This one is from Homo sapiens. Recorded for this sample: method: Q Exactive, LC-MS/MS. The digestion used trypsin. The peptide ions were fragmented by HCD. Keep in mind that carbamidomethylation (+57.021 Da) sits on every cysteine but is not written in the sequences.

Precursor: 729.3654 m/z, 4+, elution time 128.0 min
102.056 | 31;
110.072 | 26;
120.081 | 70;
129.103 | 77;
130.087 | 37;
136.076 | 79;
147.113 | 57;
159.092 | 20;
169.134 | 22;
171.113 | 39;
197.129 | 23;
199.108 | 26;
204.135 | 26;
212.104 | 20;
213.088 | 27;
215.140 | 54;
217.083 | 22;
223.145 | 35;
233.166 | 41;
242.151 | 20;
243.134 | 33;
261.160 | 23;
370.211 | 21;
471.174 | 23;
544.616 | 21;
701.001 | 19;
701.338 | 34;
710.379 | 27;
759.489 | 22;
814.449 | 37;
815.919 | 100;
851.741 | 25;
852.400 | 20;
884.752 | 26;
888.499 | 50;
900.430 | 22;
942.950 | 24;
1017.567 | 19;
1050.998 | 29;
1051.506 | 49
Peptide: PTQYKPVPDEEPNSTDVEETLERIK (confidence 0.90)
Mods: none; Intensity explained: 53%; Source protein: Tropomodulin-1 (TMOD1, P28289); Protein positions: 167-191; Protein's organism: Homo sapiens; Measured neutral mass: 2913.432 Da; Order taken from the database: P1-T2, Q3-V7, P8-E11, P12-N13, S14-V17, E19-I24
Annotation: y1 = 147.113; y7 = 888.499; y8 = 1017.567; y12++ = 710.379; y14++ = 815.919; y18++ = 1050.998; y18+++ = 701.001; b2 = 199.108; b7 = 814.449; y1-H2O = 129.103; y1-NH3 = 130.087; a2 = 171.113; internal PDEE = 471.174; imm. E = 102.056; imm. Y = 136.076; y18+++ 13C = 701.338; y18++ 13C = 1051.506